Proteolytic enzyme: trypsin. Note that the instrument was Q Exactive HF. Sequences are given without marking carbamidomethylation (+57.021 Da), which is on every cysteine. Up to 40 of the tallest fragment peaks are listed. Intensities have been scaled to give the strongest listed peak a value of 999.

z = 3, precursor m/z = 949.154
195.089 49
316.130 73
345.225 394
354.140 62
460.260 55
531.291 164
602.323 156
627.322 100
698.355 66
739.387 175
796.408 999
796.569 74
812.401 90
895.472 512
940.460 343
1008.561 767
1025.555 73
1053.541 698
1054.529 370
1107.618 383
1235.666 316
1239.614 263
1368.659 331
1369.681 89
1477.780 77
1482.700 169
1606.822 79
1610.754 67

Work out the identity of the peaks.
195.089	int GH
316.130	int WE
345.225	y3
460.260	y4
531.291	y5
602.323	y6
627.322	b5
698.355	b6
739.387	y7
796.408	y8
812.401	b7
895.472	y9
940.460	b8
1008.561	y10
1053.541	b9
1107.618	y11
1235.666	y12
1239.614	b10
1368.659	b11
1477.780	y14
1482.700	b12
1606.822	y15
1610.754	b13

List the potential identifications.
RLQNDANQLWENQQVLVGHAADVAR (0.99)

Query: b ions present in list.
b5, b6, b7, b8, b9, b10, b11, b12 and b13.

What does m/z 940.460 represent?
That peak, m/z 940.460, is b8: the first 8 residues (RLQNDANQ), charge 1+.

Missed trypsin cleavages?
Yes; the enzyme missed 1, after R1.

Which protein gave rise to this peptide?
DNA helicase (MLI01_01330, A0A4Y4B0K4, Microbacterium maritypicum), residues 25 to 49; the same sequence is also encoded elsewhere (other genes: 1).